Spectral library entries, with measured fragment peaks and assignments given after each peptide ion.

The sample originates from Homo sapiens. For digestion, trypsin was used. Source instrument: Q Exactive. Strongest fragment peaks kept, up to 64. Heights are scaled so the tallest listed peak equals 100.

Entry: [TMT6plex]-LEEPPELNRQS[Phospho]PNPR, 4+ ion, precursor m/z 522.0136
  112.0867  6.3 immonium R-NH3
  115.0863  4.7
  140.0815  6.2
  158.0917  3.1 y1-NH3+
  167.0808  2.6
  175.1185  12.2 y1+
  176.1590  3.6
  188.1588  4.4
  195.0758  2.7
  195.1124  2.8 int. PP
  199.1070  13.7 int. EP-CO
  212.1021  5.7 int. PN
  212.1386  5.8
  215.1381  2.8
  227.1019  14.5 int. EP
  229.1663  3.3
  230.1695  43.9 intact tag
  254.1241  4.0
  255.1443  22.9 y2-NH3+
  272.1708  23.8 y2+
  315.2584  23.8 a1+
  340.1856  3.0 int. PEL
  342.2511  3.0
  343.2532  41.3 b1+
  369.1866  6.7 y3-NH3+
  376.2748  4.0
  444.3004  23.6 a2+
  454.2851  4.6 b2-H2O+
  471.2901  5.3
  472.2954  100.0 b2+
  475.7487  2.9 y8-H3PO4++
  483.2660  37.1 y4+
  532.2897  23.4 y9-H3PO4++
  541.2957  7.1
  552.2877  6.7 y5-H3PO4+
  573.3427  39.1 a3+
  581.3145  4.3
  583.3270  13.3 b3-H2O+
  587.8054  10.5
  596.8105  25.0 y10-H3PO4++
  600.3361  4.4
  601.3375  94.2 b3+
  605.8161  10.0
  610.3300  5.2 int. PELNR
  610.8083  6.3
  627.3265  4.4
  627.8198  4.0
  636.3300  7.8
  636.8278  8.0
  645.3371  57.2 y11-H3PO4++
  654.3421  24.7
  680.3434  7.8 y6-H3PO4+
  693.8631  6.0 y12-H3PO4++
  698.3945  6.3 b4+
  702.8702  2.7
  710.3494  5.5
  807.4077  14.1
  819.4198  2.6
  933.4622  4.9
  1001.4785  3.1
  1018.5046  4.8
  1036.5131  5.2
  1046.5472  4.1
  1175.5911  3.8
Estimated confidence: very high